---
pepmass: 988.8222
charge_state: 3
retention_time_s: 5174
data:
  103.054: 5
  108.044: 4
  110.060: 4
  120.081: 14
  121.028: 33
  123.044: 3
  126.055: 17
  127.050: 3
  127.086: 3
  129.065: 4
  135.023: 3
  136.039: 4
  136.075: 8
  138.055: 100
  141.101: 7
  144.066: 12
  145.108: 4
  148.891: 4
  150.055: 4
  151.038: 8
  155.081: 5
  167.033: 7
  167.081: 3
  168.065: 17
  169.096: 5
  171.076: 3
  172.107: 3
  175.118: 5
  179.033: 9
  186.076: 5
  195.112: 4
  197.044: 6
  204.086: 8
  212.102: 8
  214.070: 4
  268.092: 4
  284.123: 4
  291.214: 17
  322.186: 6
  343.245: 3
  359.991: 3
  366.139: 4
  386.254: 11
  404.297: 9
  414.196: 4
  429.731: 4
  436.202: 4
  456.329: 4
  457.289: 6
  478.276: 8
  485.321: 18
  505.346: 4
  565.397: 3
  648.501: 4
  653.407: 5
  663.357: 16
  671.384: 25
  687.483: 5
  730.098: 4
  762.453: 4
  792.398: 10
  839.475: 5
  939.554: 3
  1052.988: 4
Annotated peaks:
- 175.118: y1 +R
- 322.186: y2 +F
- 478.276: y4 +GV
- 663.357: y6 +GQ
- 792.398: y7 +E
- 386.254: b2 +[+144.1021]-LQ
- 485.321: b3 +V
- 671.384: b4 +E[+57.0215]
- 839.475: b6 +PA
- 212.102: int GPG
- 414.196: int QVE[+57.0215]
- 120.081: imm(F)
- 136.075: imm(Y)
- 145.108: whole tag
Top hit: [+144.1021]-LQVE[+57.0215]PAVDTSGVQC[+57.0215]YGPGIEGQGVFR
Estimated probability: 40%
Neutral mass: 2963.445 Da

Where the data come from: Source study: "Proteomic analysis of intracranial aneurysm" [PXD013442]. The sample is from Homo sapiens. Sample conditions: material: brain vessel tissue; groups in itraq mix: control and three intracranial aneurysm subgroups (pooled). Digestion protease: trypsin. MS instrument: LTQ Orbitrap | fragmentation: HCD.